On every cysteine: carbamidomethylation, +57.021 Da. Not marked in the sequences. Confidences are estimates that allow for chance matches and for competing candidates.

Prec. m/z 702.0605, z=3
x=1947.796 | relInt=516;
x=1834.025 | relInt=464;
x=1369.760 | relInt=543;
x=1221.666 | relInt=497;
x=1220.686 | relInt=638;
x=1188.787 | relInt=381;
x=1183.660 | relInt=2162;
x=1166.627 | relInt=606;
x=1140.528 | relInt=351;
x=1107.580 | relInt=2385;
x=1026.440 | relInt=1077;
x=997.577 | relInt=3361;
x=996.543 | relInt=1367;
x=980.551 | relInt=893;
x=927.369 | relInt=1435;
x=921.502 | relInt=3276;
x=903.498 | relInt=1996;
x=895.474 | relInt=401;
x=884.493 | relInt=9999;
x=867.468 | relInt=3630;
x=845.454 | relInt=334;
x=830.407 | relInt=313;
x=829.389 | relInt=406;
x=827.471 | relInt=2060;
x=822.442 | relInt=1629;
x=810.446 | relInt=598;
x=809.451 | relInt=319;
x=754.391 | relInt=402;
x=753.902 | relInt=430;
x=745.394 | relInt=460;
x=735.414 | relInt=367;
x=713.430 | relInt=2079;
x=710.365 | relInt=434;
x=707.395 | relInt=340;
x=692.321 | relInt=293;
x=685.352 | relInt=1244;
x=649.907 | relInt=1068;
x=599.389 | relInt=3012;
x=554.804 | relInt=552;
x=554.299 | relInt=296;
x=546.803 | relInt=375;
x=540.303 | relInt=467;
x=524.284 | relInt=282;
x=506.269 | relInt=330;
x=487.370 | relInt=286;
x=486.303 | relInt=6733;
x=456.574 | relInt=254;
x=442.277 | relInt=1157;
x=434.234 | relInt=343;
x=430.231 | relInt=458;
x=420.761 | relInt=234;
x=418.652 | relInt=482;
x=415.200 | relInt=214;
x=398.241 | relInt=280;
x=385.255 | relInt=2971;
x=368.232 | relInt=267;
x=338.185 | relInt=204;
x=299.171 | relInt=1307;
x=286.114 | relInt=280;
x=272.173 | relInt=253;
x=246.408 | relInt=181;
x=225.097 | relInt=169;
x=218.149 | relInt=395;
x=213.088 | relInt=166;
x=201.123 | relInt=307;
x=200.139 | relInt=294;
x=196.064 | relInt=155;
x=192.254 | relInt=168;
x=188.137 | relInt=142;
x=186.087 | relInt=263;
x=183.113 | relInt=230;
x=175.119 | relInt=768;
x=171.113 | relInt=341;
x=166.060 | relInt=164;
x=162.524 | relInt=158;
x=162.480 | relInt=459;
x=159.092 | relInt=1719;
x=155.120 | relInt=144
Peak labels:
- y1, 175.119
- y3, 385.255
- y4, 486.303
- y5, 599.389
- y6, 713.430
- y7, 827.471
- y8, 884.493
- y9, 997.577
- y10, 1183.660
- y12, 1369.760
- y13^2, 753.902
- y14^2, 810.446
- y16^2, 903.498
- b2, 171.113
- b3, 299.171
- b4, 398.241
- b7, 735.414
- b8, 822.442
- b9, 921.502
- b10, 1107.580
- b10^2, 554.299
- b11, 1220.686
- y3-17, 368.232
- y7-18, 809.451
- y8-17, 867.468
- y8-17^2, 434.234
- y9-17, 980.551
- y10-17, 1166.627
- y13-17^2, 745.394
- y15-17^2, 845.454
- int SI-18, 183.113
- int GQ, 186.087
- int SI, 201.123
- int HS, 225.097
- int GNN, 286.114
- immonium W, 159.092
Peptide call: LGQVSIHSVWLGNNITPLR (near certain)
PTMs: none; Elemental formula: C95H154N28O26; Calculated mass: 2103.1589 Da; Intensity explained: 75%; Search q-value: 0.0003; Precursor neutral mass: 2103.160 Da

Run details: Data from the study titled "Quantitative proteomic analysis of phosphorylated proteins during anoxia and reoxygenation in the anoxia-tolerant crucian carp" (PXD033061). Species of origin: Carassius carassius. Recorded for this sample: material: brain; extract: phosphopeptides (TiO2 enrichment). For digestion, trypsin was used. The spectra were recorded on Q Exactive.